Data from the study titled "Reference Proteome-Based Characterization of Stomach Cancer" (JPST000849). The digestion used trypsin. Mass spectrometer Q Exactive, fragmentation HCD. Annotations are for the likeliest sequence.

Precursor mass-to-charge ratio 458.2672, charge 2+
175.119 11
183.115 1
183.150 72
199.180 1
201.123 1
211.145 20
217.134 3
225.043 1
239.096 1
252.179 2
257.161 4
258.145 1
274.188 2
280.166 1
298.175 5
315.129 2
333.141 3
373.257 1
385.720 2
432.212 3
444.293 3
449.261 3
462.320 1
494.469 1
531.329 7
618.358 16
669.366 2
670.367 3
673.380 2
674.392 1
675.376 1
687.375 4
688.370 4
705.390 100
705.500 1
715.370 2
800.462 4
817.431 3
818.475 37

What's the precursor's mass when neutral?
914.520 Da; that is (m/z − 1.00728) times 2.

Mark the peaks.
175.119	y1
183.115	LS-H2O internal
183.150	a2
201.123	LS internal
211.145	b2
257.161	y2-NH3
258.145	SAV internal
274.188	y2
280.166	b3-H2O
298.175	b3
333.141	SSSA internal
373.257	y3
444.293	y4
449.261	precursor-H2O++
531.329	y5
618.358	y6
687.375	y7-H2O
688.370	y7-NH3
705.390	y7
800.462	y8-H2O
818.475	y8

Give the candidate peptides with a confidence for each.
PLSSSAVVR
Certainty: 99%

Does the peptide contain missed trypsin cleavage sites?
Zero missed sites.

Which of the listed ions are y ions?
y1, y2, y3, y4, y5, y6, y7 and y8.

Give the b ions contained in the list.
b2 and b3.